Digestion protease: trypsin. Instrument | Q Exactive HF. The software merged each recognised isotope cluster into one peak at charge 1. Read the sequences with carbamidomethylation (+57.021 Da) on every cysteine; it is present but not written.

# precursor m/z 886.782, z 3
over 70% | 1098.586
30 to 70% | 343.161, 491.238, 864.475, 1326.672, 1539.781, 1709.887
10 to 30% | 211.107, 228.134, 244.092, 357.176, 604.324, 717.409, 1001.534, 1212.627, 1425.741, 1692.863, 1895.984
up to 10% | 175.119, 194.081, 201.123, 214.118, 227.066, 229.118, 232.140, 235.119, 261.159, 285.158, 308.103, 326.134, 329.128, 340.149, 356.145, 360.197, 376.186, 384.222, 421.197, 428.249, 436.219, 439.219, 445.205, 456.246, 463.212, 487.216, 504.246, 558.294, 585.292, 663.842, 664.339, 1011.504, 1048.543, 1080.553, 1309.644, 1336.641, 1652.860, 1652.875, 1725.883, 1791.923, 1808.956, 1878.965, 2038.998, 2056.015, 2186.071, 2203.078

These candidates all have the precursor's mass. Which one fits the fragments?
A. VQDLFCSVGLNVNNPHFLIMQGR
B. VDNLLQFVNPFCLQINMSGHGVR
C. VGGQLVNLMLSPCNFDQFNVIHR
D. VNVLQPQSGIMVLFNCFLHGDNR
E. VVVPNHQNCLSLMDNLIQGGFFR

Option: A; peptide: VQDLFCSVGLNVNNPHFLIMQGR. Count the b and y ions that match: 23 for A, 1 for B, 2 for C, 2 for D and 1 for E.

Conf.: secure
Assigned peaks:
175.119,y(1)
201.123,internal DL-CO
211.107,b(2)-NH3
214.118,internal NV
228.134,b(2)
229.118,internal DL
232.140,y(2)
235.119,internal PH
244.092,internal QD
261.159,internal LF
285.158,internal GLN
326.134,b(3)-NH3
343.161,b(3)
357.176,internal QDL
360.197,y(3)
376.186,internal DLF
384.222,internal VGLN
428.249,a(4)
439.219,b(4)-NH3
456.246,b(4)
491.238,y(4)
504.246,internal QDLF
604.324,y(5)
663.842,y(11)^2+
664.339,y(11)^2+ isotope
717.409,y(6)
864.475,y(7)
1001.534,y(8)
1098.586,y(9)
1212.627,y(10)
1309.644,y(11)-NH3
1326.672,y(11)
1425.741,y(12)
1539.781,y(13)
1652.875,y(14)
1692.863,y(15)-NH3
1709.887,y(15)
1791.923,y(16)-NH3
1808.956,y(16)
1878.965,y(17)-NH3
1895.984,y(17)
2038.998,y(18)-NH3
2056.015,y(18)
2186.071,y(19)-NH3
2203.078,y(19)